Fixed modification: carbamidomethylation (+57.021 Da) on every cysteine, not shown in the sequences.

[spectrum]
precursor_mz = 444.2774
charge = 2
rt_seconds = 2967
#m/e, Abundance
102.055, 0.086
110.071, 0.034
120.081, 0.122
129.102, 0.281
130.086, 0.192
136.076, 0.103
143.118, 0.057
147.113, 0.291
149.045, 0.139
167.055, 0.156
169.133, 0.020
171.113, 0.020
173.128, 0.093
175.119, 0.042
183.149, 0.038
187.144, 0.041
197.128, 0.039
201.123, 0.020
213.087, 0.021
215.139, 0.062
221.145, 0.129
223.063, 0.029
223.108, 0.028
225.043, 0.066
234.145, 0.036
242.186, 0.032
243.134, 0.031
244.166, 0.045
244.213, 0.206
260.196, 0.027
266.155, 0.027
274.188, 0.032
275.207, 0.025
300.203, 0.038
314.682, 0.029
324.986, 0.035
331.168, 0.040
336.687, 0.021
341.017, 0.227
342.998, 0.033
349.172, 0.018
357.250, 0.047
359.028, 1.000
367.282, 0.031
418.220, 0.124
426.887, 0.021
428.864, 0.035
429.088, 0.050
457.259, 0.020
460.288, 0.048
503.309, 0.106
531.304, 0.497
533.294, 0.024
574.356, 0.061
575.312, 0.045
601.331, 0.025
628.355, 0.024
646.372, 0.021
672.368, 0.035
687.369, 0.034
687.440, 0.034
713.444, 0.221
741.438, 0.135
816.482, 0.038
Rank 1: RFNLPIK
P(correct): 80%
Neutral mass: 886.540 Da
Identified fragments: {"y1": 147.113, "y2": 260.196, "y3": 357.250, "b3": 418.220, "b4": 531.304, "b4++": 266.155, "b5": 628.355, "b5++": 314.682, "b6": 741.438, "y1-H2O": 129.102, "y1-NH3": 130.086, "y2-H2O": 242.186, "a4": 503.309, "a6": 713.444, "Imm-F": 120.081}

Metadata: This sample is of Entamoeba histolytica HM-1:IMSS origin. The sample: strain: HM-1:IMSS; material: trophozoites; genotype: HA-EhRacM overexpression; treatment: DSP crosslinking; medium: BIS medium; extract: anti-HA co-immunoprecipitation eluate. Proteins were proteolysed with trypsin. Instrument of acquisition: Orbitrap Fusion Lumos.